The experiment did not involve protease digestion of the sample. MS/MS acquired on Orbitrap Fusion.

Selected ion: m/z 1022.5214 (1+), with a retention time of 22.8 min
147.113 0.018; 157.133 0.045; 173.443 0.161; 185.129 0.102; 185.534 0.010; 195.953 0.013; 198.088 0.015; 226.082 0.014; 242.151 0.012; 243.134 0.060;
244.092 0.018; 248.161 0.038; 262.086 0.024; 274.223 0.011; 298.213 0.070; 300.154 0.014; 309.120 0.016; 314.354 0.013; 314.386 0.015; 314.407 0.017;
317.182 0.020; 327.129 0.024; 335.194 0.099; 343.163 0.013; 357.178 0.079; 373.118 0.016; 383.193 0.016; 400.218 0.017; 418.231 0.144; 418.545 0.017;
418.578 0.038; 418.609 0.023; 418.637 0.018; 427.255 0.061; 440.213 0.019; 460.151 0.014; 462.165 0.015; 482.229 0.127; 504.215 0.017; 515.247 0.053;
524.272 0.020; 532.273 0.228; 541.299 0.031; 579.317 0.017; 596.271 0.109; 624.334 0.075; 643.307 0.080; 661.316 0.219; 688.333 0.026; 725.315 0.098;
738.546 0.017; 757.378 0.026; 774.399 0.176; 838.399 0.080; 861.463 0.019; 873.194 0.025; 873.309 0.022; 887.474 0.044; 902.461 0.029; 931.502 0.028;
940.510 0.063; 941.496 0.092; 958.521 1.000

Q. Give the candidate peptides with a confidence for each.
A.
  AIIENM(ox)STK | firm

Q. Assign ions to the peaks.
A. 958.52 is prec-CH4SO+, 532.27 is y5-CH4SO+, 661.32 is y6-CH4SO+, 774.40 is y7-CH4SO+, 418.23 is y4-CH4SO+, 482.23 is y4+, 596.27 is y5+, 185.13 is b2+, 335.19 is y3+, 725.32 is y6+, 838.40 is y7+, 357.18 is internal IEN, 624.33 is b6-CH4SO+, 298.21 is b3+, 427.26 is b4+, 157.13 is a2+, 248.16 is y2+, 541.30 is b5+, 688.33 is b6+, 317.18 is y3-H2O+, 524.27 is b5-NH3+, 147.11 is y1+, 504.22 is internal IENM(ox)

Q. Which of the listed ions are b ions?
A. b2, b3, b4, b5 and b6.